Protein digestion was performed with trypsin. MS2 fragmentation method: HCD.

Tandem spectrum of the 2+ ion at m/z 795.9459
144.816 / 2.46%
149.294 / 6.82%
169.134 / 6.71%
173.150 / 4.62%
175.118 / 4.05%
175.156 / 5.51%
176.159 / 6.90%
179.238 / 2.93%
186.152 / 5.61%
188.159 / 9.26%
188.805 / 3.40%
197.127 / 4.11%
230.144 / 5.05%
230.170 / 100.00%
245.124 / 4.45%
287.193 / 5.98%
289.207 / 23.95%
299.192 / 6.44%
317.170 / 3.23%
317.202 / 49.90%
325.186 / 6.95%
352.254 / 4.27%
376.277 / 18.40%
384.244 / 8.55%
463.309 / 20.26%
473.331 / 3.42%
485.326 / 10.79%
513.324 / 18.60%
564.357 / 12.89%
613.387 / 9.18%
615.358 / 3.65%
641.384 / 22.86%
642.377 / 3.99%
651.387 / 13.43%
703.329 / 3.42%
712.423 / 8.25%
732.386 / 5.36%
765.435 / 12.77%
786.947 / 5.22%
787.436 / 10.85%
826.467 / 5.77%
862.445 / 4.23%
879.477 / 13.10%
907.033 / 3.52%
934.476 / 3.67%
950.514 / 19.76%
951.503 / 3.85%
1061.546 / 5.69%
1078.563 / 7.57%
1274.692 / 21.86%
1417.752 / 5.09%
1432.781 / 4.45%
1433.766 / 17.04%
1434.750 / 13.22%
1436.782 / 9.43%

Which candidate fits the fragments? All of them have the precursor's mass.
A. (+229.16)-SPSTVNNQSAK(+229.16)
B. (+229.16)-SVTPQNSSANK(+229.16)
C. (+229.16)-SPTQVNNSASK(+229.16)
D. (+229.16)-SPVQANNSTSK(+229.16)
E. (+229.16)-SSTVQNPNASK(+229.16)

Option: D; peptide: (+229.16)-SPVQANNSTSK(+229.16). Matched b and y ions stand at 3 for A, 3 for B, 4 for C, 14 for D and 4 for E.

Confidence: secure, 99%
Identified fragments:
230.17: whole tag
317.20: b1
289.21: a1
641.38: b4
1274.69: y10
463.31: y2
950.51: y7
513.32: b3
376.28: y1
651.39: y4
879.48: y6
564.36: y3
765.44: y5
787.44: prec-NH3^2+
485.33: a3
613.39: a4
712.42: b5
1078.56: y8
325.19: internal PVQ
169.13: internal PV-CO
826.47: b6
1061.55: y8-NH3
786.95: prec-H2O^2+
862.45: y6-NH3
197.13: internal PV